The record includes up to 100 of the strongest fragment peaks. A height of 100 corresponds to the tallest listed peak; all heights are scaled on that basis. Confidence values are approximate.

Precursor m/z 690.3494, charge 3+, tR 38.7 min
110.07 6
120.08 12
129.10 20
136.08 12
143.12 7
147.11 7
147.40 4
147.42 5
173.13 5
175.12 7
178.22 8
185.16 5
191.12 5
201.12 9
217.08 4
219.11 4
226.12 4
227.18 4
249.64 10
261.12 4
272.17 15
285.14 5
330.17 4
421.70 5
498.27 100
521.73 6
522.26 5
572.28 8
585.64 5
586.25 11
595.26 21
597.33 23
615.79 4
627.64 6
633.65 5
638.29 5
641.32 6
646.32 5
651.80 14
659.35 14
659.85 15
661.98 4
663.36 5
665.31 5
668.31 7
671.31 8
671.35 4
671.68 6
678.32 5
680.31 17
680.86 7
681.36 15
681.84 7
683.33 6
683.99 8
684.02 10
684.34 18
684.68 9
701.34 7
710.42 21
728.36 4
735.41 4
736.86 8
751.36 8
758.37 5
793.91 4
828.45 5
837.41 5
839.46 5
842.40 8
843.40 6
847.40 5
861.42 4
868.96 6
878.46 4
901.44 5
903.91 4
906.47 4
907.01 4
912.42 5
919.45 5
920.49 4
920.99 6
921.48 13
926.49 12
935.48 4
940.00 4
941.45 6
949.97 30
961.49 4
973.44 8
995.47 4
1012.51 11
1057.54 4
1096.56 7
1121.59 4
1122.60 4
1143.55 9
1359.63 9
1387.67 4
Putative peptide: GLPETRTDAAMSELVPEPR
Estimated confidence: 99%
Next best: nothing close
Mods: none | Elemental formula: C87H145N25O31S | Monoisotopic mass: 2068.0259 Da | Measured neutral mass: 2068.026 Da | Order not fixed by the main ion series: G1-L2, E4-A9, P16-E17
Labelled peaks:
143.12 a2
175.12 y1
217.08 int(TD)
249.64 y4++
272.17 y2
330.17 int(SEL)
498.27 y4
572.28 b11++
597.33 y5
615.79 b12++
633.65 y17+++
671.31 b13-H2O++
680.31 b13++
684.34 parent-H2O+++
684.68 parent-NH3+++
710.42 y6
736.86 b14++
839.46 y7
901.44 y16++
926.49 y8
941.45 b9
949.97 y17++
995.47 b10-NH3
1012.51 b10
1057.54 y9
1143.55 b11
1359.63 b13

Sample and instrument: Fragmentation was carried out by HCD. Source: synthetic peptides.